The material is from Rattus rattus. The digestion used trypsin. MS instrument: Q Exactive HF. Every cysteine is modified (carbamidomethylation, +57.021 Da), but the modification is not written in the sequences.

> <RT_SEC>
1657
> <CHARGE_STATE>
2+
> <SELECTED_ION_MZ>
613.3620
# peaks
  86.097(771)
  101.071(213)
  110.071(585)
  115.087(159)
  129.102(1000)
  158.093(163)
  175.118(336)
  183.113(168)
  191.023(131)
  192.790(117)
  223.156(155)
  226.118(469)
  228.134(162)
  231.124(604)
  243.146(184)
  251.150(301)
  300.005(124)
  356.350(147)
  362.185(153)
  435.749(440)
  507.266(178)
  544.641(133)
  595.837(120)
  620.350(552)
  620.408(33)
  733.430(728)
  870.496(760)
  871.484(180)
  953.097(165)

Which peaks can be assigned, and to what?
86.097 immonium L/I; 870.496 y7; 733.430 y6; 110.071 immonium H; 620.350 y5; 435.749 y7^2; 175.118 y1; 251.150 internal-HL; 101.071 immonium Q; 243.146 internal-NK; 507.266 y4; 158.093 y1-17; 228.134 b2; 223.156 internal-HL-28; 362.185 y3-17

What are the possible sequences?
LNKHLLQGFR
Confidence in the match: 99%

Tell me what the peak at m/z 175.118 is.
The peak at m/z 175.118 is the ion y1, which here means the last residue (R), charge 1+.

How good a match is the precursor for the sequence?
Referenced to the computed m/z of 613.3618, the error is +0.3 ppm.